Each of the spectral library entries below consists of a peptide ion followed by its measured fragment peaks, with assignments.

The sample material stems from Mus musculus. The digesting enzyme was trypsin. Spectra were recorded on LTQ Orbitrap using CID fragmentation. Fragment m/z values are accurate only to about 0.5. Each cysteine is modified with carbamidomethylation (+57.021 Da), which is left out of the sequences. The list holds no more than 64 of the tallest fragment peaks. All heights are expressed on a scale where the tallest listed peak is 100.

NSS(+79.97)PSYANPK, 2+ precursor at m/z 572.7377
211.29 = 3
216.08 = 6
244.09 = 6 [y2]
253.19 = 4
270.99 = 6 [b3-H3PO4]
312.28 = 4
346.25 = 3
358.18 = 6 [y3]
359.23 = 4
362.31 = 3
369.09 = 8 [b3]
399.13 = 3
423.28 = 30 [y8-H3PO4++]
423.93 = 5
425.22 = 3
426.29 = 6
429.16 = 8 [y4]
430.19 = 4
463.19 = 5
482.98 = 4
495.36 = 4
499.59 = 3
500.23 = 3
501.77 = 4
506.54 = 11
507.62 = 4
510.66 = 3
511.36 = 7
513.43 = 5
515.01 = 48
515.82 = 15
523.85 = 100 [p-H3PO4++]
528.82 = 6
529.44 = 5
533.89 = 6
534.89 = 4
536.20 = 4
537.48 = 7
539.49 = 12
540.24 = 5
549.54 = 4
554.32 = 18
555.27 = 43
556.37 = 28
558.01 = 4
561.19 = 6
562.46 = 3
563.19 = 3
563.88 = 79 [p-H2O++]
593.19 = 3
600.36 = 3
671.38 = 3
679.42 = 4
776.35 = 32 [y7]
777.28 = 7 [y7 isotope]
784.86 = 3
786.62 = 3
787.34 = 4 [b7]
883.20 = 3 [b8-H2O]
884.20 = 8 [b8-NH3]
901.20 = 12 [b8]
925.35 = 3 [y8-H2O]
943.33 = 10 [y8]
944.27 = 6 [y8 isotope]
How sure: very high

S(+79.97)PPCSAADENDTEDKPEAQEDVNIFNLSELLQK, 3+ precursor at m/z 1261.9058
501.38 = 7 [y4]
654.50 = 4
670.14 = 4
807.87 = 5
830.40 = 7 [y7]
944.08 = 4
945.67 = 6
962.34 = 3 [b17++]
1091.91 = 16
1108.24 = 9 [y19++]
1110.57 = 5
1135.03 = 9 [b21-H3PO4++]
1173.77 = 12 [y31+++]
1176.58 = 6
1184.44 = 10
1185.24 = 5
1194.62 = 13
1198.98 = 5
1206.60 = 8
1215.54 = 9
1217.65 = 11
1223.39 = 10
1224.02 = 3
1224.83 = 5
1229.34 = 100 [p-H3PO4+++]
1230.12 = 5
1233.47 = 5 [b22++]
1271.76 = 4
1280.86 = 9 [y22++]
1288.68 = 10
1298.08 = 22 [b24-H3PO4++]
1318.29 = 18
1329.99 = 4
1338.06 = 9 [y23++ or b24-H2O++]
1349.14 = 4
1396.80 = 5
1418.48 = 6
1419.65 = 4
1421.46 = 3
1424.16 = 5
1451.34 = 6
1459.88 = 14 [y25++]
1478.31 = 4
1485.14 = 5 [b27-H3PO4++]
1493.68 = 5
1517.22 = 20 [y26++]
1534.10 = 11 [b27++]
1552.65 = 5 [y27++]
1587.95 = 5
1591.04 = 5
1632.11 = 15 [y29++]
1642.54 = 4
1662.10 = 4
1679.24 = 4
1684.86 = 4
1697.04 = 5
1702.40 = 5
1703.28 = 14
1711.98 = 29 [y30++]
1755.65 = 4
1760.14 = 3
1760.86 = 7
1770.91 = 5
1829.74 = 8
How sure: high